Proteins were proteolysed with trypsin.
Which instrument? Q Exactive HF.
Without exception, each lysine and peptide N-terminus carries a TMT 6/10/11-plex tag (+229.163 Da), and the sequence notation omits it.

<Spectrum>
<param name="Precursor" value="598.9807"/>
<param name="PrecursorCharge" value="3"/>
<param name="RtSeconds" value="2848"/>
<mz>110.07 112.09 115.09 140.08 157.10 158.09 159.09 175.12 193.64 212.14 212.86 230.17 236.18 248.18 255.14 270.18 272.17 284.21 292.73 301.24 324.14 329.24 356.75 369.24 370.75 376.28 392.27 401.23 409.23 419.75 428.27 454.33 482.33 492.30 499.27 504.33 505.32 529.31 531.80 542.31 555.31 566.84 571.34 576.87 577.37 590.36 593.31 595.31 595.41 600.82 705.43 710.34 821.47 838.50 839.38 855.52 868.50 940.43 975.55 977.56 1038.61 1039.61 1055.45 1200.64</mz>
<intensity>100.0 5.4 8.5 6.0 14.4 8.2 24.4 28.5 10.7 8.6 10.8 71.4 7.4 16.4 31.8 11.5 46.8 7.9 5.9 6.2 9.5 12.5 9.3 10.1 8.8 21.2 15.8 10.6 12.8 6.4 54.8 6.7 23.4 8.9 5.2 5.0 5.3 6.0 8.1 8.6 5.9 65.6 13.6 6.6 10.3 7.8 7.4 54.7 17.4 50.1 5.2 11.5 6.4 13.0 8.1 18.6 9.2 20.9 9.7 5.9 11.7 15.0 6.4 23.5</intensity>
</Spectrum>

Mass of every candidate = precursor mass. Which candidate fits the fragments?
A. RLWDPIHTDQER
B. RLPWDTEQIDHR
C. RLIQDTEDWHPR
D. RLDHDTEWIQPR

Final answer: C, RLIQDTEDWHPR. Matches (b and y ions) = 2 for A, 2 for B, 14 for C and 3 for D.

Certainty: near certain
Matched peaks: 110.07: immonium H; 112.09: immonium R-NH3; 158.09: y1-NH3; 159.09: immonium W; 175.12: y1; 193.64: b1++; 230.17: tag ion; 255.14: y2-NH3; 272.17: y2; 324.14: int WH; 370.75: b4++; 409.23: y3; 419.75: b5-NH3++; 428.27: b5++; 482.33: b2-NH3; 593.31: p-NH3+++; 595.31: y4; 595.41: b3-NH3; 600.82: b8++; 710.34: y5; 838.50: b5-NH3; 839.38: y6; 855.52: b5; 940.43: y7; 1055.45: y8; 1200.64: b8